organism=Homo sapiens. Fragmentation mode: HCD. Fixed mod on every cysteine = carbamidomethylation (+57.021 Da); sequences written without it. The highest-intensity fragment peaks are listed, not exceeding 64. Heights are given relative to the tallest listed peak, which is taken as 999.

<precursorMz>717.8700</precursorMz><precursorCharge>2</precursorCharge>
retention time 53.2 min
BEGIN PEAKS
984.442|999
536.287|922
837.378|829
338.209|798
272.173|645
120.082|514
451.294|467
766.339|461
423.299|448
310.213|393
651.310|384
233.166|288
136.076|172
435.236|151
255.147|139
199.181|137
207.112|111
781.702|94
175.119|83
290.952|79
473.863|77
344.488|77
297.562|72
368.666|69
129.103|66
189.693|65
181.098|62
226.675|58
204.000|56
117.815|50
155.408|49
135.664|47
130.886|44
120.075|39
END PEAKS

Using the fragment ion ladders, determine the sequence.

From precursor m/z 717.8700 and charge 2+, the neutral mass comes to 1433.725 Da.

y fragments, read from the C-terminus, starting with one water and one proton (19.018):
y1 175.119: +156.101 = R
y2 272.173: +97.054 = P
y3 435.236: +163.063 = Y
y4 536.287: +101.051 = T
y5 651.310: +115.023 = D
y6 766.339: +115.029 = D
y7 837.378: +71.039 = A
y8 984.442: +147.064 = F
Final y -> MH+: 450.29 = a gap of unknown composition

b series (read from the N-terminus; start 1.007, a proton):
b 338.209: +337.202 = a gap of unknown composition
b 451.294: +113.085 = L/I

These steps get as far as <337.202>LFADDTYPR, leaving the gaps open. L stands for leucine or isoleucine, which have the same mass.

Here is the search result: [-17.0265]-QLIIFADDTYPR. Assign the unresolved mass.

337.202 = [-17.0265]-QLI (calculated 337.200)
Whole peptide: calculated 1433.719 Da, measured 1433.725.

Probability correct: 0.99
Fragment assignments: 120.082 imm F, 136.076 imm Y, 175.119 y1, 207.112 b2-18, 255.147 y2-17, 272.173 y2, 310.213 a3, 338.209 b3, 423.299 a4, 435.236 y3, 451.294 b4, 536.287 y4, 651.310 y5, 766.339 y6, 837.378 y7, 984.442 y8